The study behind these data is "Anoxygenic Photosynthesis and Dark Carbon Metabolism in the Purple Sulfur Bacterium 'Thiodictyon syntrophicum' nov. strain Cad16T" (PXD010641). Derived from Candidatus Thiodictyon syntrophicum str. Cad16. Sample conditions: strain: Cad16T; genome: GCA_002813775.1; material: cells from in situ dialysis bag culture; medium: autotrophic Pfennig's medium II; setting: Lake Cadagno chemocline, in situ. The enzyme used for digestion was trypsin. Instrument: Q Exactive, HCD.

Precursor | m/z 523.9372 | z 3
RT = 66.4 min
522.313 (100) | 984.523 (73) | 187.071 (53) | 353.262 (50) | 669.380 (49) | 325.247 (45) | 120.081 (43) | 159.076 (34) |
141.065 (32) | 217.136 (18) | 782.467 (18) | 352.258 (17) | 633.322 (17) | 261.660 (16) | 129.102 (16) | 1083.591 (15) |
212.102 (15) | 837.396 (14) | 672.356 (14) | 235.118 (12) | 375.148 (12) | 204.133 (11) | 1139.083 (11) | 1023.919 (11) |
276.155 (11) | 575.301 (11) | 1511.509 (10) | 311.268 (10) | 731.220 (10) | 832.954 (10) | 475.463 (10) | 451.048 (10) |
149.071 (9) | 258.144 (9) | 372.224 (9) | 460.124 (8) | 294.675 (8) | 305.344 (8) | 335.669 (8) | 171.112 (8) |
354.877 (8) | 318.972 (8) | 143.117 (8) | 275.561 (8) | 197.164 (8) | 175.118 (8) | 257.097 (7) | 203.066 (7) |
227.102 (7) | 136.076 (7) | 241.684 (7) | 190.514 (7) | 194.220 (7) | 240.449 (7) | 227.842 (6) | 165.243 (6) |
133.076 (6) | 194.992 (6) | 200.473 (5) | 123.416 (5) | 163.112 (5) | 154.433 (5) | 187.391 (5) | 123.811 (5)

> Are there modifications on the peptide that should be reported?
No.

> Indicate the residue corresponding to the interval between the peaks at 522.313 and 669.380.
The gap comes to 147.067. The residue that fits is phenylalanine (F), residue mass 147.068.

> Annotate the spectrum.
175.118 = y1, 522.313 = y4, 261.660 = y4++, 669.380 = y5, 782.467 = y6, 984.523 = y8, 1083.591 = y9, 187.071 = b2, 159.076 = a2, 143.117 = int(AV-CO), 171.112 = int(AV), 203.066 = int(SD), 235.118 = int(PH), 258.144 = int(AVS), 120.081 = F immonium

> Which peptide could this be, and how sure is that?
GEAGTAVSDLFPHLR - 99%